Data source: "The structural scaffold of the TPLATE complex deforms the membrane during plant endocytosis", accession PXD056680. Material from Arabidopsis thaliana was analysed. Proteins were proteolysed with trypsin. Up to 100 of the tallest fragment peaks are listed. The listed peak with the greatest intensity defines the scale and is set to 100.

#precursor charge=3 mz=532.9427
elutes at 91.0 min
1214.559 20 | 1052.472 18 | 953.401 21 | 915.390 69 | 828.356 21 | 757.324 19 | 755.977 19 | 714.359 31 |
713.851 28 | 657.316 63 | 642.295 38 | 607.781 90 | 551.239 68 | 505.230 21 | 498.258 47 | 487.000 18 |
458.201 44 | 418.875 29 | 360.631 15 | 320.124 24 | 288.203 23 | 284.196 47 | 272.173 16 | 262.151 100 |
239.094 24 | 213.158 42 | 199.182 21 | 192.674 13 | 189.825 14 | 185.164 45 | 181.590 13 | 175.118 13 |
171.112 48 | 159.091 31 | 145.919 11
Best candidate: GLLVLWSADHGADSR (0.99)
PTMs: none | Molecular formula: C70H109N21O22 | Precursor mass error: +0.4 ppm | Intensity explained: 72% | Bond coverage: 11 of 14 | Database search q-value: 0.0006 | Neutral mass: 1595.806 Da | Cleavage: one end was not made by the enzyme
Ion assignments:
- 175.118: y1
- 262.151: y2
- 505.230: y5
- 642.295: y6
- 757.324: y7
- 828.356: y8
- 915.390: y9
- 458.201: y9 2+
- 551.239: y10 2+
- 1214.559: y11
- 607.781: y11 2+
- 657.316: y12 2+
- 713.851: y13 2+
- 171.112: b2
- 284.196: b3
- 185.164: int LV-CO
- 213.158: int LV
- 159.091: immonium W
- 714.359: y13 2+ 13C